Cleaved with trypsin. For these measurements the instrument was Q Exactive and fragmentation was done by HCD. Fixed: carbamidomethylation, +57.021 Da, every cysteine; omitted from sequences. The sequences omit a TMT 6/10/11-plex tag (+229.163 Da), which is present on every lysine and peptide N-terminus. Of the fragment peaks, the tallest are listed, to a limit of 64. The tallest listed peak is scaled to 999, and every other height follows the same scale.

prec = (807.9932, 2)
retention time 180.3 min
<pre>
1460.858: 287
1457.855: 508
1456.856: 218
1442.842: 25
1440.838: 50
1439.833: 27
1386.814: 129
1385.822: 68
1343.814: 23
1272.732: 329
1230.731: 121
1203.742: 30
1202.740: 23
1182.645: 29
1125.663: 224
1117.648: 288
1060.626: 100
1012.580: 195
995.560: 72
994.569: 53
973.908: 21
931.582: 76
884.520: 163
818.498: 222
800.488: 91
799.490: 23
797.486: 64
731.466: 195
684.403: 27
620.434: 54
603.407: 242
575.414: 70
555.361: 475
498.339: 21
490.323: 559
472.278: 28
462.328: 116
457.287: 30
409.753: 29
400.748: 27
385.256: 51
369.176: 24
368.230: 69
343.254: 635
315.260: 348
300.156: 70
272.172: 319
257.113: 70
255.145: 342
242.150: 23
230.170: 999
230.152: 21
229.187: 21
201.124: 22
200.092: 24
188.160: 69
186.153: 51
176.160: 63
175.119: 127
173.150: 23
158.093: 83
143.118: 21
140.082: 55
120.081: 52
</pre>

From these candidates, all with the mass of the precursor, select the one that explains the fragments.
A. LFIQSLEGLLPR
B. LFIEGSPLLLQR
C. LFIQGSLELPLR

Selected: A, LFIQSLEGLLPR. How many b and y ions match? 21 for A, 8 for B and 14 for C.

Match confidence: secure
Fragment assignments: F immonium 120.081 | y(1)-NH3 158.093 | y(1) 175.119 | int SL 201.124 | intact tag 230.170 | int IQ 242.150 | y(2)-NH3 255.145 | y(2) 272.172 | int LEG 300.156 | a(1) 315.260 | b(1) 343.254 | y(3)-NH3 368.230 | y(3) 385.256 | a(2) 462.328 | b(2) 490.323 | y(4) 498.339 | y(5) 555.361 | a(3) 575.414 | b(3) 603.407 | y(6) 684.403 | b(4) 731.466 | y(7) 797.486 | b(5)-H2O 800.488 | b(5) 818.498 | y(8) 884.520 | b(6) 931.582 | y(9)-H2O 994.569 | y(9)-NH3 995.560 | y(9) 1012.580 | b(7) 1060.626 | b(8) 1117.648 | y(10) 1125.663 | a(9) 1202.740 | a(9) isotope 1203.742 | b(9) 1230.731 | y(11) 1272.732 | b(10) 1343.814